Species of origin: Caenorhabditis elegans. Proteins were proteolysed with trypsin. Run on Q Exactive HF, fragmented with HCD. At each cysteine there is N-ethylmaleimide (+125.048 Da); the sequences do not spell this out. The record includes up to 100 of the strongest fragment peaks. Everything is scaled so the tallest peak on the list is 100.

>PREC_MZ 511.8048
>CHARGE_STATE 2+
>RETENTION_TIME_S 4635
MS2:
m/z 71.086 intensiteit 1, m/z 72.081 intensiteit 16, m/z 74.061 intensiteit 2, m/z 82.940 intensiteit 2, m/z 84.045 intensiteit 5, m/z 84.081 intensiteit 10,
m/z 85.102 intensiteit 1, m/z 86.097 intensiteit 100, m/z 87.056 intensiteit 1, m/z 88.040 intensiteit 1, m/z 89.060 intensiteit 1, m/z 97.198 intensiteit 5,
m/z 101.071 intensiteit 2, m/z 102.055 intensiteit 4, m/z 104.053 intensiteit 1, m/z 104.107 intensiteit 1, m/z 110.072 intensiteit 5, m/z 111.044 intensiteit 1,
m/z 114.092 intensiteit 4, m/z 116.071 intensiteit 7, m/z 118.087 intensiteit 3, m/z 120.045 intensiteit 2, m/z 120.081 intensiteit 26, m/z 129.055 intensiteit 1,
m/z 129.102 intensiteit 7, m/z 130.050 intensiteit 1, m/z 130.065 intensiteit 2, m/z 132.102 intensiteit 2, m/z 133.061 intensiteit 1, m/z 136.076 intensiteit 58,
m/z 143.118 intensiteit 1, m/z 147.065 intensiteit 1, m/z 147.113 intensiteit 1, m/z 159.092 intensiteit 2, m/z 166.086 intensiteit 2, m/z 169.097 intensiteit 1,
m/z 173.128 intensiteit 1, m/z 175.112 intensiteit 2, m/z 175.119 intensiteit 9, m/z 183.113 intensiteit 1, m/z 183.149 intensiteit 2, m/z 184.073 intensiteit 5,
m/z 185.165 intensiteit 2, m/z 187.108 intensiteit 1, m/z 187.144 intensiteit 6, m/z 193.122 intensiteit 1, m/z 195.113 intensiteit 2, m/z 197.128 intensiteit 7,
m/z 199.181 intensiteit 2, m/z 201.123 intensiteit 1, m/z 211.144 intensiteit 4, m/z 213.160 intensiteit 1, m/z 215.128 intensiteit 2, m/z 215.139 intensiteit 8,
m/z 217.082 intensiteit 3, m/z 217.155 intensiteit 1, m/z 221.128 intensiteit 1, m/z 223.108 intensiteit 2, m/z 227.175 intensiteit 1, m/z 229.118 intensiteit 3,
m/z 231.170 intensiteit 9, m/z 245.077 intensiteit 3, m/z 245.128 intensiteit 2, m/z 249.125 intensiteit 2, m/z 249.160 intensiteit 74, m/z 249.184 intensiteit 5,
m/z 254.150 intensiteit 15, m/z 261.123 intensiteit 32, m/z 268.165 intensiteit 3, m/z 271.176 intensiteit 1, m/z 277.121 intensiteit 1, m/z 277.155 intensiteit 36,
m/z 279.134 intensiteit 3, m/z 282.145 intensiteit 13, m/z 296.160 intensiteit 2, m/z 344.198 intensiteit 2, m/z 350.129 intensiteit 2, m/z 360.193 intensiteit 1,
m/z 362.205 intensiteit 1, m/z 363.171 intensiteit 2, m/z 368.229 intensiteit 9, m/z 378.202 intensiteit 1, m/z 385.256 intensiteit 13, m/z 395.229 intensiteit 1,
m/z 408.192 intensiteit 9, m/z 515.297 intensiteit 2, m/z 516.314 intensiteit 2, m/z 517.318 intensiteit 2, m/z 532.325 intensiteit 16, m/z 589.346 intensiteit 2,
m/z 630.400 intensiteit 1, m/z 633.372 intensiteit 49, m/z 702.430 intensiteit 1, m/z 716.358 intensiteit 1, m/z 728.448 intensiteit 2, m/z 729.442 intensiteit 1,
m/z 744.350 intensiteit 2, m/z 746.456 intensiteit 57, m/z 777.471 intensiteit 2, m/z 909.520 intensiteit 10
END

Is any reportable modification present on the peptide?
Modifications to report: none.

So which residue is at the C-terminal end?
Residue: arginine (R).

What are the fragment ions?
175.12 is y1, 385.26 is y3, 532.33 is y4, 633.37 is y5, 746.46 is y6, 909.52 is y7, 277.16 is b2, 271.18 is y2-NH3, 368.23 is y3-NH3, 515.30 is y4-NH3, 728.45 is y6-H2O, 249.16 is a2, 183.15 is int PI-CO, 187.14 is int IT-CO, 197.13 is int IT-H2O, 211.14 is int PI, 215.14 is int IT, 221.13 is int TF-CO, 245.13 is int FP, 249.13 is int TF, 344.20 is int ITF-H2O, 360.19 is int YIT-H2O, 362.21 is int ITF, 378.20 is int YIT, 74.06 is imm T, 86.10 is imm L/I, 120.08 is imm F, 136.08 is imm Y

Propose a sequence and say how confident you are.
LYITFPIR, 99%

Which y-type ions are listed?
y1, y3, y4, y5, y6 and y7.